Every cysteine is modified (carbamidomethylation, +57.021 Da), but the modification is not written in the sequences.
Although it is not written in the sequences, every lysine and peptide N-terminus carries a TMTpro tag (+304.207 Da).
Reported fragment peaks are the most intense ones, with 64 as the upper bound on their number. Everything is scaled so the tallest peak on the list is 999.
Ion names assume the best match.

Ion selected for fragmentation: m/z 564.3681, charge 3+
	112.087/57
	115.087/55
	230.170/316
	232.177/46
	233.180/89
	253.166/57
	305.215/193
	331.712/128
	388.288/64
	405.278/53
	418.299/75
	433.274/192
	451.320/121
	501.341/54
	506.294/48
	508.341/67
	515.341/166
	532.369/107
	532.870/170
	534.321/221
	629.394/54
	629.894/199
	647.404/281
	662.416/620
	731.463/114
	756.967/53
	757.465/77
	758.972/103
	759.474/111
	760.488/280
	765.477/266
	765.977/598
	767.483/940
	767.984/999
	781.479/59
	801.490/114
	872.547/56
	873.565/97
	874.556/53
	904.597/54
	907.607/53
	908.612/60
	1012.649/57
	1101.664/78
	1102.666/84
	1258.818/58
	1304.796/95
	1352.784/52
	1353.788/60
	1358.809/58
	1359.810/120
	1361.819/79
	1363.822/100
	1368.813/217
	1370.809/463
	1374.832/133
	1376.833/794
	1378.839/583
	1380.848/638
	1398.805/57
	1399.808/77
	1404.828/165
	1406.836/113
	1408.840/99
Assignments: Imm-R-NH3 at 112.087; whole tag at 305.215; y4(2+) at 331.712; a1 at 405.278; b1 at 433.274; y1 at 451.320; y2 at 508.341; b6(2+) at 515.341; b2 at 534.321; b3-H2O at 629.394; b3 at 647.404; y4 at 662.416; b4 at 760.488; y5-NH3 at 801.490; b5 at 873.565; b6-NH3 at 1012.649; y9 at 1258.818
Suggested sequence: QTLLLRPGGK
Match confidence: 99%
Modified residues: only the fixed ones | Chemical formula: C64[13C]14H137N17[15N]4O19 | Precursor error: +4.4 ppm | Share of listed intensity explained: 24% | Bonds covered: 8 of 9 | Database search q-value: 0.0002 | Protein match: CCAAT/enhancer-binding protein zeta (CEBPZ, Q03701) | Protein positions: 173-182 | Species: Homo sapiens | Observed mass: 1690.082 Da | Stretches of unproven order: P7-G8

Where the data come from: Sample conditions: organism: Homo sapiens; influenza A virus; strain: A549; material: cells; fraction: F13. Proteolysis was carried out with trypsin. Fragmentation by HCD.